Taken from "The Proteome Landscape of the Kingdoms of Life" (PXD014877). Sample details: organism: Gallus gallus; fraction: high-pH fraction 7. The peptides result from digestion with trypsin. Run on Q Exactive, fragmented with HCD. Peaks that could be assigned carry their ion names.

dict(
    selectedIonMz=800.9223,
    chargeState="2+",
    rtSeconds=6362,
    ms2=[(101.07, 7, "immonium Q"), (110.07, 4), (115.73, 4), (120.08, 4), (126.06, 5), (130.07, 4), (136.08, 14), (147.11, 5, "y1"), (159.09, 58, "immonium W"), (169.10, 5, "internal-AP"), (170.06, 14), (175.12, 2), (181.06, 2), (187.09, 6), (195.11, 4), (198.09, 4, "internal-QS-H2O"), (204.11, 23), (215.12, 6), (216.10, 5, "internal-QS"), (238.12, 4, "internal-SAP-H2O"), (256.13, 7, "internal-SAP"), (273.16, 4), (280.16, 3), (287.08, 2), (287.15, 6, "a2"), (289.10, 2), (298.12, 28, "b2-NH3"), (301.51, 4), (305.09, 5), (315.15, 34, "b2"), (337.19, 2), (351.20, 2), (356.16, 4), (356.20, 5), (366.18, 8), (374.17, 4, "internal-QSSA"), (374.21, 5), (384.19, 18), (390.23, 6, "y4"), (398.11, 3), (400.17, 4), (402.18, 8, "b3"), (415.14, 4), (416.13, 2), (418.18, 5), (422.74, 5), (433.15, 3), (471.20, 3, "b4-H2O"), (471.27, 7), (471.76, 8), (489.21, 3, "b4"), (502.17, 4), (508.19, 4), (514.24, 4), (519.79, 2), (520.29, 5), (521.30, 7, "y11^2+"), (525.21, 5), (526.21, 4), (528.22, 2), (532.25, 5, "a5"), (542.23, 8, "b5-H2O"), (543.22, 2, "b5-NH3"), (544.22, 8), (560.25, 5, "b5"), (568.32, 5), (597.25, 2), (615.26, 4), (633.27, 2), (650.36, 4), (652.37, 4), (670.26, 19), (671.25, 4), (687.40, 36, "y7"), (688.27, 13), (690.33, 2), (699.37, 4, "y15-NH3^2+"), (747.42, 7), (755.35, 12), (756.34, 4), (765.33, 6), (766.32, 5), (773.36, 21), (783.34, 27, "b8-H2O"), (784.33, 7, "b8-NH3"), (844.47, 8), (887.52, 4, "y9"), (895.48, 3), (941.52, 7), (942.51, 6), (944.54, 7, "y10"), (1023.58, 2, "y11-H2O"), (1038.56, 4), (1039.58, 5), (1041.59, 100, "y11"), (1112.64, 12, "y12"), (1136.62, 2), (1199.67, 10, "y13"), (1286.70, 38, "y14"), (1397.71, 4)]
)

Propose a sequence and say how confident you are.
WQSSAPGSLPTVSGVK (very high, 99%)

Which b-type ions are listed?
b2, b3, b4 and b5.

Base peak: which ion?
At m/z 1041.59 the ion is y11, which denotes the last 11 residues (PGSLPTVSGVK), charge 1+.

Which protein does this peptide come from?
Craniofacial development protein 1 (CFDP1, Q75QI0, Gallus gallus), residues 195 to 210.

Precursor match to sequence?
The m/z should be 800.9201 in theory, so the error is +2.7 ppm.